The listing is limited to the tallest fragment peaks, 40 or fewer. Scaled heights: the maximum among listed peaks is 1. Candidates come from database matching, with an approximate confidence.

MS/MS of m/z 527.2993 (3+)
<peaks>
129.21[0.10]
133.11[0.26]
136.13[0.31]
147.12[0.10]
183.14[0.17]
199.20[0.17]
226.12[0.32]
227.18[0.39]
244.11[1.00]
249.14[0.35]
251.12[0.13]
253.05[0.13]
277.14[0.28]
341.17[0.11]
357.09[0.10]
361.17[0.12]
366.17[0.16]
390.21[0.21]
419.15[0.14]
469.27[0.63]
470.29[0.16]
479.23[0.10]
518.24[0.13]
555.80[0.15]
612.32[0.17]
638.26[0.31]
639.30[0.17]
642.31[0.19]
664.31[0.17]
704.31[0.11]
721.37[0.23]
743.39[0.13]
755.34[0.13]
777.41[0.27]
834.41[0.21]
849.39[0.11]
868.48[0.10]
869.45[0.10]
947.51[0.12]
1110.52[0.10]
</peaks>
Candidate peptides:
1. DQIIYLLHDPKPK [high]
Elemental formula: C74H118N18O20; Calculated mass: 1578.8770 Da; Precursor mass error: -0.6 ppm; Species: Trichodesmium erythraeum
What each peak is: 136.13 immonium Y, 147.12 y1, 226.12 y2-H2O, 244.11 y2 or b2, 357.09 b3, 361.17 y6^2, 469.27 y4, 555.80 y9^2, 612.32 y10^2, 704.31 y6-NH3, 721.37 y6, 834.41 y7, 947.51 y8, 1110.52 y9

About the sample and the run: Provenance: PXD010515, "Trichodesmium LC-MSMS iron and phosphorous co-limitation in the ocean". The origin of the sample is Trichodesmium erythraeum IMS101. Experimental condition: strain: IMS101. The peptides come from proteins digested with trypsin. The measurements were made on Orbitrap Fusion. MS2 resolution: low (0.5 m/z tolerance).